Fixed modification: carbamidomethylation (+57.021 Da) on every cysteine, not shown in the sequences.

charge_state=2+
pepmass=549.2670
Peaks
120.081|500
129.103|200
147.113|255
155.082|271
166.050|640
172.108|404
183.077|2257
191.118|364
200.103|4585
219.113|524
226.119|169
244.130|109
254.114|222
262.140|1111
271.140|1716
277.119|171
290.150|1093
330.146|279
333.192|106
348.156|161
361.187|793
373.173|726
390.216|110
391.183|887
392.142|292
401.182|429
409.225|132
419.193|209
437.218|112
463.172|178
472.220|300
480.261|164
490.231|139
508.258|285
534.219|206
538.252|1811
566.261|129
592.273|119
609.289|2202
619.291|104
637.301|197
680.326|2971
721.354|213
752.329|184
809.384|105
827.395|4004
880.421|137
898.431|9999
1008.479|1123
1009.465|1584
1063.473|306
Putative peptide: AQAFAAFEDK, probability 0.99
Modifications: none
Chemical formula: C50H72N12O16
Monoisotopic mass: 1096.5189 Da
Precursor mass error: +0.5 ppm
Matched intensity: 91%
Cleavages seen: 8 of 9
Stretches of unproven order: A1-Q2
Ions assigned: Imm-F at 120.081 | y1-H2O at 129.103 | y1 at 147.113 | a2 at 172.108 | b2-NH3 at 183.077 | int. AF-CO at 191.118 | b2 at 200.103 | int. AF at 219.113 | y2-H2O at 244.130 | b3-NH3 at 254.114 | y2 at 262.140 | b3 at 271.140 | int. FE at 277.119 | int. AFA at 290.150 | int. AFE-H2O at 330.146 | int. AFE at 348.156 | int. AFAA at 361.187 | y3-H2O at 373.173 | y3 at 391.183 | b4-NH3 at 401.182 | int. AAFE at 419.193 | int. FAAF at 437.218 | b5-NH3 at 472.220 | y4 at 538.252 | y5 at 609.289 | y6 at 680.326 | y7-H2O at 809.384 | y7 at 827.395 | y8-H2O at 880.421 | y8 at 898.431 | y9-H2O at 1008.479 | y9-NH3 at 1009.465

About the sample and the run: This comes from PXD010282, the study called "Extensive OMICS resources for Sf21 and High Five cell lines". The study's record names Spodoptera frugiperda and Trichoplusia ni. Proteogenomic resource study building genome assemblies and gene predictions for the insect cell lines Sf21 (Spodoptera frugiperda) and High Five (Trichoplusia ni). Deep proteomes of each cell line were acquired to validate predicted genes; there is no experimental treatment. Sample details: strain: High Five; material: cells; extract: tryptic peptides, high pH reversed-phase prefractionated; method: MaxQuant Andromeda peak list, HCD FTMS. The proteins underwent trypsin digestion. Fragment peaks have been charge-reduced to 1+ wherever their charge could be determined.